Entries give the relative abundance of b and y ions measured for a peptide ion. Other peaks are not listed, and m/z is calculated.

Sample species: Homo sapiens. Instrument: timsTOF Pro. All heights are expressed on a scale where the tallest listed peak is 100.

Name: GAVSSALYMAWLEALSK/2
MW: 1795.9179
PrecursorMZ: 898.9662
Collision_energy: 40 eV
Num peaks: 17
315.166 52 b4
402.198 76 b5
418.266 48 y4
473.235 40 b6
547.309 67 y5
586.320 69 b7
660.393 75 y6
749.383 33 b8
846.472 100 y7
880.423 72 b9
917.509 72 y8
951.460 62 b10
1048.550 63 y9
1211.613 58 y10
1324.697 27 y11
1450.703 71 b14
1569.798 48 y14

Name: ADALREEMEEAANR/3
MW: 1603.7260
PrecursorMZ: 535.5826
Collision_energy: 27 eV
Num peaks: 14
258.108 47 b3
360.199 33 y3
431.236 51 y4
560.279 20 y5
656.336 23 b6
674.320 100 y11(2+)
689.321 28 y6
709.838 48 y12(2+)
767.352 40 y13(2+)
785.379 25 b7
820.362 26 y7
916.419 9 b8
1045.462 19 b9
1174.505 63 b10

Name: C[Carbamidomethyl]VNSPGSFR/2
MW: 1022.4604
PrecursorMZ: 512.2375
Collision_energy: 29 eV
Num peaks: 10
260.106 45 b2
322.187 23 y2
374.149 20 b3
409.219 20 y3
466.241 20 y4
563.294 29 y5
650.326 49 y6
702.288 18 b7
764.369 100 y7
863.437 24 y8

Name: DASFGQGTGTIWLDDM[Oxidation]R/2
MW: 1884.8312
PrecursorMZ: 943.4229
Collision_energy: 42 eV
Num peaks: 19
322.154 60 y2
421.172 25 b4
437.181 64 y3
478.193 69 b5
552.208 100 y4
606.252 48 b6
663.273 77 b7
665.292 50 y5
764.321 43 b8
851.372 73 y6
922.390 52 b10
964.456 32 y7
1035.474 27 b11
1065.503 34 y8
1122.525 76 y9
1223.573 5 y10
1280.594 46 y11
1408.653 42 y12
1465.674 29 y13

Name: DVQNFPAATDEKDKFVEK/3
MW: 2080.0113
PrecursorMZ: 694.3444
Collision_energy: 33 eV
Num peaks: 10
457.204 35 b4
604.273 45 b5
619.817 100 y10(2+)
655.335 66 y11(2+)
739.380 68 y13(2+)
765.414 36 y6
812.914 64 y14(2+)
869.936 56 y15(2+)
933.965 51 y16(2+)
1477.753 14 y13